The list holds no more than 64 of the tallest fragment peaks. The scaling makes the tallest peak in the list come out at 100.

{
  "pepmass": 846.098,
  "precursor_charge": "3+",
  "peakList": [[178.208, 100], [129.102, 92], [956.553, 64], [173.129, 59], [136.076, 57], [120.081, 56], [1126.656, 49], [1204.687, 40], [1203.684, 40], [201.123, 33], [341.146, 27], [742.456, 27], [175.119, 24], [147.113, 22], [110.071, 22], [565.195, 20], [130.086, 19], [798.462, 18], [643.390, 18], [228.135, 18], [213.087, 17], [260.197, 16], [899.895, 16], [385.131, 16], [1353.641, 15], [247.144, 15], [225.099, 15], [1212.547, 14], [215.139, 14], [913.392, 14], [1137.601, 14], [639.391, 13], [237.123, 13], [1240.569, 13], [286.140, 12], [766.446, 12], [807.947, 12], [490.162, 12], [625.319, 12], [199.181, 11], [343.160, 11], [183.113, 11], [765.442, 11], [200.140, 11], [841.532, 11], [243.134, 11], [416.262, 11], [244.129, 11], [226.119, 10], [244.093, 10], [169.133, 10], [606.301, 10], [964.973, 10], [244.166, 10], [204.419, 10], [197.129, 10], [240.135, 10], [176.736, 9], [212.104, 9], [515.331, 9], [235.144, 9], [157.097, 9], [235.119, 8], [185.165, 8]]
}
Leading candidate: unknown
Neutral mass: 2535.272 Da

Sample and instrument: The sample was taken from Borreliella burgdorferi. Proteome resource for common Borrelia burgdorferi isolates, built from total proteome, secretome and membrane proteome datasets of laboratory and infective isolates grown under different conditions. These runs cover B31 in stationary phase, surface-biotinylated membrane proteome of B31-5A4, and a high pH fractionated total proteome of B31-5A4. The sample: run type: fraction series; strain: B31-5A4; extract: total proteome, high pH reversed-phase fractionation; fraction: fraction 5.